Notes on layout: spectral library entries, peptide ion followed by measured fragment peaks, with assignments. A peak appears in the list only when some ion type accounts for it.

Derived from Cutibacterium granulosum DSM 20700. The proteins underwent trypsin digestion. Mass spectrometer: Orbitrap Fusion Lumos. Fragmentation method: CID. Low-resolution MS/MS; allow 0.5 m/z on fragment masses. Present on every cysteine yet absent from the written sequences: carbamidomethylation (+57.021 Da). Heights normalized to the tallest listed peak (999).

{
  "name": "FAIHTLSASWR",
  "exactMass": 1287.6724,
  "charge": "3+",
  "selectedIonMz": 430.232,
  "ms2": [[191.10, 323, "a2"], [219.16, 481, "b2"], [285.95, 186, "b5(2+)"], [342.17, 646, "b6(2+)"], [360.50, 139, "y6(2+)"], [361.15, 266, "y2"], [412.34, 163, "b8-H2O(2+)"], [424.35, 681, "p-H2O(3+)"], [448.24, 783, "y3"], [519.29, 403, "y4"], [535.96, 875, "y9(2+)"], [571.47, 503, "y10(2+)"], [606.30, 999, "y5"], [607.25, 199, "y5+i"], [683.35, 156, "b6"], [719.47, 127, "y6"]]
}
Chance of being right: 0.99

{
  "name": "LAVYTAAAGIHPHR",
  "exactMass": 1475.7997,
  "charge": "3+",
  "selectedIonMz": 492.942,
  "ms2": [[185.13, 147, "b2"], [284.20, 79, "b3"], [425.78, 87, "y12-H2O(3+)"], [447.31, 37, "b4"], [465.41, 121, "y9(2+)"], [486.86, 255, "p-H2O(3+)"], [515.98, 247, "y10(2+)"], [597.51, 553, "y11(2+)"], [647.19, 999, "y12(2+)"], [682.57, 109, "y13(2+)"]]
}
Chance of being right: 0.99

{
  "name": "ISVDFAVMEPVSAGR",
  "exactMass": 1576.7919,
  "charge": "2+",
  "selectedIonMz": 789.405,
  "ms2": [[390.27, 113, "y4"], [586.36, 785, "y6"], [587.41, 162, "y6+i"], [615.38, 87, "b6-H2O"], [633.31, 100, "b6"], [714.37, 248, "b7-H2O"], [715.38, 780, "y7"], [716.33, 156, "y7+i"], [732.40, 302, "b7"], [733.38, 112, "b7+i"], [780.70, 167, "p-H2O(2+)"], [845.51, 136, "b8-H2O"], [846.49, 999, "y8"], [847.50, 298, "y8+i"], [863.49, 103, "b8"], [945.55, 459, "y9"], [946.58, 118, "y9+i"], [974.47, 153, "b9-H2O"], [992.49, 199, "b9"], [993.46, 90, "b9+i"], [1016.57, 207, "y10"], [1017.60, 130, "y10+i"], [1163.66, 58, "y11"]]
}
Chance of being right: 0.99

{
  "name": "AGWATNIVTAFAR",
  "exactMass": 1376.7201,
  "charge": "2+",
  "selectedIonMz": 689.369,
  "ms2": [[246.12, 107, "y2"], [315.19, 140, "b3"], [358.24, 81, "a4"], [386.18, 240, "b4"], [393.24, 447, "y3"], [464.30, 379, "y4"], [469.26, 165, "b5-H2O"], [487.24, 155, "b5"], [565.32, 546, "y5"], [584.27, 146, "b6-NH3"], [601.27, 85, "b6"], [625.57, 165, "y11(2+)"], [664.42, 999, "y6"], [665.42, 214, "y6+i"], [680.57, 754, "p-H2O(2+)"], [697.41, 286, "b7-NH3"], [698.36, 85, "b7-NH3+i"], [714.39, 320, "b7"], [777.49, 284, "y7"], [778.45, 115, "y7+i"], [796.46, 163, "b8-NH3"], [813.51, 258, "b8"], [814.41, 72, "b8+i"], [891.57, 340, "y8"], [892.65, 195, "y8+i"], [914.53, 92, "b9"], [967.59, 73, "b10-H2O"], [985.60, 155, "b10"], [992.63, 457, "y9"], [993.57, 181, "y9+i"], [1063.66, 168, "y10"], [1064.73, 122, "y10+i"], [1132.63, 80, "b11"]]
}
Chance of being right: 0.99

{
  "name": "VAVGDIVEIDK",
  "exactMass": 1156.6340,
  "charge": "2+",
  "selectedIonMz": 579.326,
  "ms2": [[171.02, 145, "b2"], [262.13, 142, "y2"], [270.15, 213, "b3"], [375.20, 121, "y3"], [442.30, 175, "b5"], [494.52, 673, "y9(2+)"], [504.27, 210, "y4"], [505.46, 86, "y4+i"], [555.32, 291, "b6"], [556.25, 87, "b6+i"], [603.31, 380, "y5"], [604.29, 83, "y5+i"], [654.42, 189, "b7"], [716.53, 223, "y6"], [831.44, 156, "y7"], [832.45, 91, "y7+i"], [888.53, 999, "y8"], [889.46, 313, "y8+i"], [896.59, 104, "b9"], [987.60, 977, "y9"], [988.57, 398, "y9+i"], [1058.63, 83, "y10"]]
}
Chance of being right: 0.99